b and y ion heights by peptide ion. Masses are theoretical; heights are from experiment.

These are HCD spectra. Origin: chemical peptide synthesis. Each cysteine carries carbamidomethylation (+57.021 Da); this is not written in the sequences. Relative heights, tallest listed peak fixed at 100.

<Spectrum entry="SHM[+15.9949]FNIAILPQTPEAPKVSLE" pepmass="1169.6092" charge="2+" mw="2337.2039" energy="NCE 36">
<mzs>225.10 261.14 348.18 372.13 447.24 519.20 575.34 633.24 672.39 743.43 746.33 817.37 930.45 969.53 1043.53 1070.57 1295.68 1408.77 1521.85 1592.89</mzs>
<intensities>100.00 2.80 2.26 56.79 4.39 16.20 5.28 36.25 66.50 14.10 41.63 34.67 31.79 31.91 14.00 6.80 34.28 7.03 2.10 2.28</intensities>
<annotation>"b2" "y2" "y3" "b3" "y4" "b4" "y5" "b5" "y6" "y7" "b6" "b7" "b8" "y9" "b9" "y10" "y12" "y13" "y14" "y15"</annotation>
</Spectrum>

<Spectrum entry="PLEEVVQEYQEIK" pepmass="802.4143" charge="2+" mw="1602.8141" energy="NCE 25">
<mzs>147.11 211.14 260.20 340.19 389.24 469.23 469.23 517.30 568.30 568.30 667.37 680.36 697.35 795.42 809.40 924.47 937.46 1036.53 1087.53 1135.60 1215.59 1264.64 1344.63 1393.68 1457.72 1506.77</mzs>
<intensities>27.81 70.56 25.66 62.06 13.55 88.48 88.48 19.02 84.08 84.08 47.36 27.76 7.98 15.67 39.14 17.61 69.53 100.00 6.77 35.11 5.24 30.93 11.74 60.50 9.92 13.53</intensities>
<annotation>"y1" "b2" "y2" "b3" "y3" "b4" "y7++" "y4" "b5" "y9++" "b6" "y5" "y11++" "b7" "y6" "b8" "y7" "y8" "b9" "y9" "b10" "y10" "b11" "y11" "b12" "y12"</annotation>
</Spectrum>

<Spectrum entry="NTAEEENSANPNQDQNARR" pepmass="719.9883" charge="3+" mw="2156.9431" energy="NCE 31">
<mzs>175.12 216.10 287.14 322.68 416.18 444.23 501.25 545.22 549.77 606.80 642.31 644.36 674.26 685.83 742.85 759.39 807.37 871.89 936.41 946.37 971.93 1022.46 1098.54</mzs>
<intensities>5.52 50.29 9.10 2.63 5.04 0.80 0.96 1.61 24.06 12.09 16.37 12.65 1.00 23.19 45.51 0.63 48.93 74.17 84.13 0.61 100.00 2.86 1.49</intensities>
<annotation>"y1" "b2" "b3" "y5++" "b4" "y7++" "y8++" "b5" "y9++" "y10++" "y11++" "y5" "b6" "y12++" "y13++" "y6" "y14++" "y15++" "y16++" "b9" "y17++" "y18++" "y9"</annotation>
</Spectrum>

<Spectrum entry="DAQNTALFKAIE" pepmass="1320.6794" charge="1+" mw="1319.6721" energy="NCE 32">
<mzs>315.13 460.28 530.22 601.26 607.34 714.34 720.43 861.41 989.51 1060.54 1173.63</mzs>
<intensities>7.50 49.44 32.45 46.41 37.48 46.00 14.39 28.66 8.10 100.00 35.18</intensities>
<annotation>"b3" "y4" "b5" "b6" "y5" "b7" "y6" "b8" "b9" "b10" "b11"</annotation>
</Spectrum>

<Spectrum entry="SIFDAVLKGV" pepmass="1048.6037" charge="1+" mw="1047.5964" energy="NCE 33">
<mzs>201.12 303.20 348.19 416.29 463.22 534.26 633.32 931.52</mzs>
<intensities>37.84 63.09 14.36 40.82 48.80 100.00 42.92 24.17</intensities>
<annotation>"b2" "y3" "b3" "y4" "b4" "b5" "b6" "b9"</annotation>
</Spectrum>